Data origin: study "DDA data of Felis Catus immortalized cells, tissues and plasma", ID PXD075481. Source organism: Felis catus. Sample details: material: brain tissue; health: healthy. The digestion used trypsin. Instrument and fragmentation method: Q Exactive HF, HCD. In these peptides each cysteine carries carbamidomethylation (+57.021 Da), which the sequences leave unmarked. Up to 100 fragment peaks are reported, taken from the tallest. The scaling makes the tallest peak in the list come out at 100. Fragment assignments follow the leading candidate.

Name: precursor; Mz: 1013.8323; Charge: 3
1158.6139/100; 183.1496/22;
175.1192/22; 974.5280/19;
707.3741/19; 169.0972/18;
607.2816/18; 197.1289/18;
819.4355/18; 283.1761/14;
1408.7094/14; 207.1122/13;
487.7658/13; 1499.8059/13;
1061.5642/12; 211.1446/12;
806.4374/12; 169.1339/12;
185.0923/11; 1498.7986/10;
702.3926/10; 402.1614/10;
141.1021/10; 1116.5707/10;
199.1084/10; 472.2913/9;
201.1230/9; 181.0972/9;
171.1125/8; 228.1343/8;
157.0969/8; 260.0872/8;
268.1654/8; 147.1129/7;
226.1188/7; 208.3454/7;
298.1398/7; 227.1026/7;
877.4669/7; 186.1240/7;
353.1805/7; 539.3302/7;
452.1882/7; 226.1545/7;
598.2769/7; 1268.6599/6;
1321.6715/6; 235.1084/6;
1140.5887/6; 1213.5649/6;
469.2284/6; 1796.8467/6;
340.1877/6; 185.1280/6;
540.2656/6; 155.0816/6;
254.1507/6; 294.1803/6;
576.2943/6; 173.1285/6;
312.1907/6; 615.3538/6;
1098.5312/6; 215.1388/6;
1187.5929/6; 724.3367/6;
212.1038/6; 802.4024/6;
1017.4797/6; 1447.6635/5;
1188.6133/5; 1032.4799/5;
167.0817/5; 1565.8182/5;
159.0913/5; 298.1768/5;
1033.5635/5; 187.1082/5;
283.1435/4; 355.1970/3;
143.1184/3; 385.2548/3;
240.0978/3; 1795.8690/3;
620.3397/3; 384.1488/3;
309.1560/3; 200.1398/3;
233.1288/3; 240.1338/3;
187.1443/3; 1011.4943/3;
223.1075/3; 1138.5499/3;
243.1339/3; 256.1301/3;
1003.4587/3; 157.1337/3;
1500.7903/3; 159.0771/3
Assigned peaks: 175.12 -> y1, 620.34 -> y6, 707.37 -> y7, 806.44 -> y8, 877.47 -> y9, 974.53 -> y10, 487.77 -> y10++, 1061.56 -> y11, 1158.61 -> y12, 1321.67 -> y13, 1408.71 -> y14, 235.11 -> b2, 1017.48 -> b9, 1116.57 -> b10, 1447.66 -> b13, 724.34 -> b13++, 1140.59 -> y12-H2O, 1098.53 -> b10-H2O, 207.11 -> a2, 256.13 -> int SPA, 268.17 -> int PAV, 298.18 -> int SPI, 340.19 -> int PIE, 353.18 -> int PSPA, 355.20 -> int SPAV, 469.23 -> int PIEE, 540.27 -> int PIEEA
What it could be:
1. FSPIEEAKDVESDLASYPSPAVSSSLASR (0.99)
Molecular formula: C132H207N33O49; Calculated mass: 3038.4720 Da; Explained intensity: 39%; Protein: Zinc finger piccolo-type domain-containing protein (BSN, A0ABI7ZKT6); Residues: 3371-3399; Organism: Felis catus; Neutral mass: 3038.475 Da; Residues the ladder does not order: F1-S2, P3-D9, E11-D13, L14-A15, S24-S28